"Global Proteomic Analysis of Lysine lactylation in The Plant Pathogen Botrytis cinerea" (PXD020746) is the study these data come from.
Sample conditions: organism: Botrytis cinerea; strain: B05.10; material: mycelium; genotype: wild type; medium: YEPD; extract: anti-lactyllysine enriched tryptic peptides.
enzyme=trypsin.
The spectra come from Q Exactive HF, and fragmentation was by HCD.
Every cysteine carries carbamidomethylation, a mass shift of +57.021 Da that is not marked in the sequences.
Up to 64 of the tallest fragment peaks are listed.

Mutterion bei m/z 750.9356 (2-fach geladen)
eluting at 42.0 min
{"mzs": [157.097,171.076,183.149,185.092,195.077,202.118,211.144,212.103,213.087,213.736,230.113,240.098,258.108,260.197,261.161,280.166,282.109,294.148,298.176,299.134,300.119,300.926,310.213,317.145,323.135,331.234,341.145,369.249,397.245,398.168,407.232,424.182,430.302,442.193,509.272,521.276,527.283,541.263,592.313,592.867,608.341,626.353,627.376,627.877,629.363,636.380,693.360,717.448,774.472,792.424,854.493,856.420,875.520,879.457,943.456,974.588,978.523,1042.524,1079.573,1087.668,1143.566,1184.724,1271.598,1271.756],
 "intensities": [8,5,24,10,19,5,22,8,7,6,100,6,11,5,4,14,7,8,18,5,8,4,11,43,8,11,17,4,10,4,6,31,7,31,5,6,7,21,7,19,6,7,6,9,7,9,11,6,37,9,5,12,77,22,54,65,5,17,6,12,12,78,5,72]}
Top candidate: TQSPIVTGTSVVALK, probability 0.99
Formula: C66H117N17O22 | Theoretical neutral mass: 1499.8559 Da | Share of listed intensity explained: 66% | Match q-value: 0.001 | Termini: one end was not made by the enzyme | Order not shown by the fragments: T1-Q2, T9-V11, L14-K15
Labelled peaks:
  157.097 internal SP-CO
  183.149 internal PI-CO
  185.092 internal SP
  202.118 a2
  211.144 internal PI
  212.103 b2-H2O
  213.087 b2-NH3
  230.113 b2
  260.197 y2
  280.166 internal SPI-H2O
  298.176 internal SPI
  299.134 b3-H2O
  300.119 b3-NH3
  310.213 internal PIV
  317.145 b3
  331.234 y3
  397.245 internal SPIV
  430.302 y4
  509.272 b5-H2O
  527.283 b5
  592.867 y12^2
  608.341 b6-H2O
  626.353 b6
  627.376 y13-H2O^2
  627.877 y13-H2O^2 isotope
  636.380 y13^2
  717.448 y7
  774.472 y8
  875.520 y9
  974.588 y10
  1087.668 y11
  1184.724 y12
  1271.756 y13